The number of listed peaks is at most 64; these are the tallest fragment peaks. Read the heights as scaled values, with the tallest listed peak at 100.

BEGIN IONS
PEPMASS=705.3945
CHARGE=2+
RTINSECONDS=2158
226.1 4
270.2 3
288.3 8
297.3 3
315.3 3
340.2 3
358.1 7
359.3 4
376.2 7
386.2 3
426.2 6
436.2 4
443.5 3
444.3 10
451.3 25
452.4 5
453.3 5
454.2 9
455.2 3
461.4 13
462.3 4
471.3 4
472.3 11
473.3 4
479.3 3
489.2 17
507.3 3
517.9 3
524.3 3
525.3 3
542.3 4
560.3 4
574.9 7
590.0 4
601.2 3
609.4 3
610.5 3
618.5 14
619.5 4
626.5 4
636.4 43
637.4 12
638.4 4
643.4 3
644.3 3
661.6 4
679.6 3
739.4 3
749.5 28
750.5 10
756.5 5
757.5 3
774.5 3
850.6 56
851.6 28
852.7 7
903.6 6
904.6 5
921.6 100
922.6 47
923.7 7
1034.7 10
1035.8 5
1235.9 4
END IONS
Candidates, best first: {"SSSNIATIK[Carbamidomethyl]YLR": 0.75}
Measured neutral mass: 1408.774 Da
Peak annotations: {"288.3": "y2", "451.3": "y3", "636.4": "y4", "749.5": "y5", "850.6": "y6", "921.6": "y7", "1034.7": "y8", "517.9": "y8++", "574.9": "y9++", "376.2": "b4", "489.2": "b5", "560.3": "b6", "774.5": "b8", "270.2": "y2-H2O", "903.6": "y7-H2O", "358.1": "b4-H2O", "471.3": "b5-H2O", "472.3": "b5-NH3", "542.3": "b6-H2O", "643.4": "b7-H2O", "756.5": "b8-H2O", "461.4": "y7++ or a5", "618.5": "y4-H2O or y10++", "452.4": "y3 13C", "473.3": "b5-NH3 13C", "637.4": "y4 13C", "750.5": "y5 13C", "851.6": "y6 13C", "922.6": "y7 13C", "1035.8": "y8 13C"}

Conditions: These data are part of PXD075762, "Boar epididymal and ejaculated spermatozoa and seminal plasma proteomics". Sampled organism(s): Sus scrofa domesticus. The sample: strain: Pietrain; material: ejaculated spermatozoa; health: mature fertile; fraction: gel band 16; extract: SDS extraction, SDS-PAGE in-gel tryptic digest. The proteins underwent trypsin digestion. Spectra were acquired by CID fragmentation; the instrument was LTQ Orbitrap Velos. Fragment masses are of low resolution, good to about 0.5 m/z.